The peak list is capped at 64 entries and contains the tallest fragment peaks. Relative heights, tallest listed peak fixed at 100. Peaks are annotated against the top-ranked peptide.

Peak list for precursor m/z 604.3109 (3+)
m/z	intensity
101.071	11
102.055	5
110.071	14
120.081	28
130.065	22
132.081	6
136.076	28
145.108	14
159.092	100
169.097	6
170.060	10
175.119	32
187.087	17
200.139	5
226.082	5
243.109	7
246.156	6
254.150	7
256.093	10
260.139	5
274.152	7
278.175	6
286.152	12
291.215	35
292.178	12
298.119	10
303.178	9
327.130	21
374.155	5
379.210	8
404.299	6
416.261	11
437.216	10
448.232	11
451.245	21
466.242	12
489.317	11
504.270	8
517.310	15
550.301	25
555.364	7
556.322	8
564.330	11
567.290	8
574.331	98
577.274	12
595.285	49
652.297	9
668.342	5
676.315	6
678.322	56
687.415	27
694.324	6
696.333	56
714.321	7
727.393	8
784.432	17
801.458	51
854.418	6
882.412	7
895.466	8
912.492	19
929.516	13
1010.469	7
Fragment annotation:
m/z 101.071: imm(Q)
m/z 102.055: imm(E)
m/z 120.081: imm(F)
m/z 145.108: intact tag
m/z 159.092: imm(W)
m/z 175.119: y1
m/z 243.109: QN internal
m/z 286.152: y2-NH3
m/z 292.178: b1
m/z 303.178: y2
m/z 379.210: b2
m/z 416.261: y3
m/z 448.232: b3-H2O
m/z 466.242: b3
m/z 517.310: y4
m/z 556.322: y5-H2O
m/z 567.290: a4
m/z 574.331: y5
m/z 577.274: b4-H2O
m/z 595.285: b4
m/z 668.342: a5
m/z 678.322: b5-H2O
m/z 687.415: y6
m/z 696.333: b5
m/z 784.432: y7-NH3
m/z 801.458: y7
m/z 854.418: a6
m/z 882.412: b6
m/z 912.492: y8-NH3
m/z 929.516: y8
m/z 1010.469: b7
Best match: [iTRAQ4plex]-FSSETWQNLGTLQR
Confidence: firm, 99%
Other candidates: -
Modifications: an iTRAQ 4-plex tag on the N-terminus; Molecular formula: C77[13C]3H123N22[15N]O25; Precursor mass error: -1.3 ppm; Share of listed intensity explained: 66%; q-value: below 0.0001; Protein: Putative protein-lysine deacylase ABHD14B (Abhd14b, Q8VCR7); Location: 43-56; Organism: Mus musculus; Measured neutral mass: 1809.911 Da

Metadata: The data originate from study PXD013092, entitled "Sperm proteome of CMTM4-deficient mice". The sample analysed here came from Mus musculus. The digest was prepared with trypsin. The measurements were made on Q Exactive.